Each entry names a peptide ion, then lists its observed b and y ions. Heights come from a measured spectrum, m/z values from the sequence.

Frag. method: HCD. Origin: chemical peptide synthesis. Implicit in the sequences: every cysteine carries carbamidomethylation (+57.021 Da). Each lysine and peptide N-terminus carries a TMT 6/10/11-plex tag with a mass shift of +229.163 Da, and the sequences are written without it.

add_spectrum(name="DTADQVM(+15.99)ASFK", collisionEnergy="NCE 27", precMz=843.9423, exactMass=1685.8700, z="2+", mz=[345.20, 376.28, 446.24, 517.28, 523.34, 610.38, 632.31, 681.41, 760.37, 828.45, 859.44, 927.52, 1006.47, 1055.58, 1077.51, 1164.54, 1170.60, 1241.64, 1311.61, 1342.69], intensity=[320, 290, 130, 140, 150, 200, 1000, 170, 230, 220, 330, 80, 80, 290, 50, 60, 50, 40, 40, 60], ion=["b1", "y1", "b2", "b3", "y2", "y3", "b4", "y4", "b5", "y5", "b6", "y6", "b7", "y7", "b8", "b9", "y8", "y9", "b10", "y10"])

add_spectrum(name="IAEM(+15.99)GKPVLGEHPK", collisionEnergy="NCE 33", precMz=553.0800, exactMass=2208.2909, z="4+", mz=[237.17, 305.70, 343.25, 376.28, 398.73, 455.27, 473.33, 507.32, 543.33, 552.83, 553.33, 579.66, 610.39, 650.89, 707.43, 735.94, 796.45, 800.46], intensity=[120, 80, 20, 70, 10, 10, 560, 10, 30, 220, 1000, 80, 10, 40, 20, 30, 10, 140], ion=["y2++", "y3++", "b1", "y1", "y5++", "y6++", "y2", "y10+++", "b3", "b6++", "y8++", "b12+++", "y3", "b8++", "b9++", "b10++", "y5", "b11++"])

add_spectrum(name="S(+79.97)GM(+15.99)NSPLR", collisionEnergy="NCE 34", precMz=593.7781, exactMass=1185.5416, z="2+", mz=[175.12, 288.20, 385.26, 397.17, 454.19, 472.29, 601.23, 715.27, 790.39, 802.30, 1012.44], intensity=[1000, 130, 400, 340, 60, 230, 70, 60, 150, 80, 80], ion=["y1", "y2", "y3", "b1", "b2", "y4", "b3", "b4", "y7", "b5", "b7"])

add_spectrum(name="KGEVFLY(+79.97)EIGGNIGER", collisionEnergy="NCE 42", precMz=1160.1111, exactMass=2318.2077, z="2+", mz=[175.12, 304.16, 361.18, 474.27, 587.43, 588.31, 644.45, 645.33, 702.35, 752.90, 773.49, 809.44, 815.44, 872.56, 944.48, 1019.63, 1132.71, 1187.51, 1300.59, 1447.66, 1504.79, 1546.73], intensity=[1000, 110, 390, 290, 610, 170, 220, 210, 390, 330, 780, 60, 530, 390, 120, 370, 200, 50, 40, 90, 90, 60], ion=["y1", "y2", "y3", "y4", "b1", "y5", "b2", "y6", "y7", "b8++", "b3", "b9++", "y8", "b4", "y9", "b5", "b6", "y10", "y11", "y12", "b8", "y13"])

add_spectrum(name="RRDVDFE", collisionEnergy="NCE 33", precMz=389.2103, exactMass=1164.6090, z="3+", mz=[148.06, 271.69, 295.13, 329.20, 378.74, 386.27, 436.25, 509.79], intensity=[256, 77, 128, 128, 128, 26, 1000, 51], ion=["y1", "b2++", "y2", "b3++", "b4++", "b1", "b5++", "b6++"])

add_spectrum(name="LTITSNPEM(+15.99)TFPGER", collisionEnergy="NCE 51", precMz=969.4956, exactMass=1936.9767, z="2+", mz=[175.12, 304.16, 343.25, 361.18, 444.30, 458.24, 557.39, 605.30, 658.43, 706.35, 745.47, 859.51], intensity=[670, 50, 1000, 50, 890, 300, 280, 350, 200, 50, 100, 90], ion=["y1", "y2", "b1", "y3", "b2", "y4", "b3", "y5", "b4", "y6", "b5", "b6"])

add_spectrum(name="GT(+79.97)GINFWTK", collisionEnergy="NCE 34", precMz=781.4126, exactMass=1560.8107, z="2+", mz=[287.19, 376.28, 468.21, 477.32, 525.23, 638.31, 663.40, 752.35, 810.47, 924.51, 1037.60, 1094.62], intensity=[270, 1000, 350, 560, 90, 150, 400, 100, 210, 320, 80, 600], ion=["b1", "y1", "b2", "y2", "b3", "b4", "y3", "b5", "y4", "y5", "y6", "y7"])

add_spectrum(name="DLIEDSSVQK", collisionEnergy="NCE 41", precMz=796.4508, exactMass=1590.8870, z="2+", mz=[345.20, 376.28, 458.28, 504.33, 571.37, 603.40, 690.43, 700.41, 777.47, 815.43, 892.49, 902.47, 989.50, 1021.54, 1088.57, 1134.62, 1216.63, 1247.70], intensity=[1000, 260, 550, 220, 250, 80, 70, 160, 140, 350, 50, 120, 100, 70, 30, 30, 20, 20], ion=["b1", "y1", "b2", "y2", "b3", "y3", "y4", "b4", "y5", "b5", "y6", "b6", "b7", "y7", "b8", "y8", "b9", "y9"])

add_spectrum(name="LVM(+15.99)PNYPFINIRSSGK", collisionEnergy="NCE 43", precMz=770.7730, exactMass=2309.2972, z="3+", mz=[343.25, 376.28, 433.30, 438.78, 442.32, 495.80, 520.33, 552.34, 589.36, 607.36, 625.87, 674.40, 755.93, 763.46, 800.45, 812.95, 861.48, 876.55, 963.52, 990.59, 1250.74, 1347.79, 1510.86, 1721.95], intensity=[1000, 190, 130, 30, 560, 20, 150, 30, 140, 240, 20, 160, 40, 30, 40, 20, 180, 20, 20, 50, 30, 150, 10, 30], ion=["b1", "y1", "y2", "y6++", "b2", "y7++", "y3", "y8++", "b3", "y4", "y9++", "y10++", "y11++", "y5", "b5", "y12++", "y13++", "y6", "b6", "y7", "y9", "y10", "y11", "y13"])

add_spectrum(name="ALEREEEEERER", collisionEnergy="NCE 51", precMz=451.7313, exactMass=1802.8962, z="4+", mz=[175.12, 230.63, 295.16, 301.21, 304.16, 350.22, 359.68, 414.29, 414.74, 424.20, 479.26, 488.72, 543.33, 543.79, 553.24], intensity=[740, 160, 180, 1000, 450, 150, 40, 360, 60, 30, 70, 30, 160, 10, 20], ion=["y1", "y3++", "y4++", "b1", "y2", "b4++", "y5++", "b2", "b5++", "y6++", "b6++", "y7++", "b3", "b7++", "y8++"])